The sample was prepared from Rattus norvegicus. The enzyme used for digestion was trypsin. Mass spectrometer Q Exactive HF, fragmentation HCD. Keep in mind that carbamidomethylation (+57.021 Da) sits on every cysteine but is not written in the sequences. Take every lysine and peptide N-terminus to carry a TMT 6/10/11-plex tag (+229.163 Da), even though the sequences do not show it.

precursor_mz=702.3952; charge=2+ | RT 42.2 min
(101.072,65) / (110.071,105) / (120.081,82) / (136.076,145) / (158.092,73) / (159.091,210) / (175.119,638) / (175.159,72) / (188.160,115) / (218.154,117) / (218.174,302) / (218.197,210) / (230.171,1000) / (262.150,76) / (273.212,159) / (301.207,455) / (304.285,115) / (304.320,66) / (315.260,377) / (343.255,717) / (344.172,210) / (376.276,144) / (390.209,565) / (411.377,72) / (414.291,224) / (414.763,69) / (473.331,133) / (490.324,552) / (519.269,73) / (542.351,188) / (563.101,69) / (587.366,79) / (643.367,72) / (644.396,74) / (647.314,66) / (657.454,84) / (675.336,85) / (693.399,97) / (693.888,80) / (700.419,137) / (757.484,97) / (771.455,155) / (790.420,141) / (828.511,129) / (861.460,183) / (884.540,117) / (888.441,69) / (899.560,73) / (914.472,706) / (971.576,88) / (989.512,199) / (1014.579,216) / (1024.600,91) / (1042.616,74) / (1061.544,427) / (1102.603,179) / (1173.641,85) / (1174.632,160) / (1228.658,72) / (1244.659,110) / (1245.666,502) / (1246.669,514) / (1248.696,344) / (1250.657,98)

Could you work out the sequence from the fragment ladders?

A neutral mass of 1402.776 Da follows from the precursor at m/z 702.3952 with charge 2+.

We read the y series from the C-terminus, starting from water plus a proton (19.018):
y1 175.119: +156.101 = R
y2 262.150: +87.031 = S
y3 390.209: +128.059 = Q
y? 647.314: +257.105 = a gap, perhaps A + W, or E + Q
y? 914.472: +267.158 = residues left unassigned
y? 1061.544: +147.072 = F
Subtracting the last y ion from MH+: 342.24 = L/I with the terminal +229.16

b ions in order from the N-terminus, measured from a proton (1.007):
b1 343.255: +342.248 = L/I with the terminal +229.16
b2 490.324: +147.069 = F
b3 587.366: +97.042 = P
b4 644.396: +57.030 = G
b5 757.484: +113.088 = L/I
b6 828.511: +71.027 = A
b7 899.560: +71.049 = A
b8 1014.579: +115.019 = D
Last b ion to whole peptide (MH+, less water): 371.19 = residues left unassigned

So the match is IFPGLAADQSR, and its mass works out to 1402.777 Da. The masses do not tell L from I, so that choice is not read from the ladders.

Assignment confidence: near certain, 99%
Identified fragments:
| m/z | ion |
|---|---|
| 230.171 | whole tag |
| 343.255 | b1 |
| 914.472 | y9 |
| 175.119 | y1 |
| 390.209 | y3 |
| 490.324 | b2 |
| 1061.544 | y10 |
| 315.260 | a1 |
| 1014.579 | b8 |
| 828.511 | b6 |
| 757.484 | b5 |
| 693.399 | p-H2O^2 |
| 120.081 | immonium F |
| 693.888 | p-NH3^2 |
| 587.366 | b3 |
| 262.150 | y2 |
| 644.396 | b4 |
| 158.092 | y1-NH3 |
| 899.560 | b7 |
| 647.314 | y6 |
| 101.072 | immonium Q |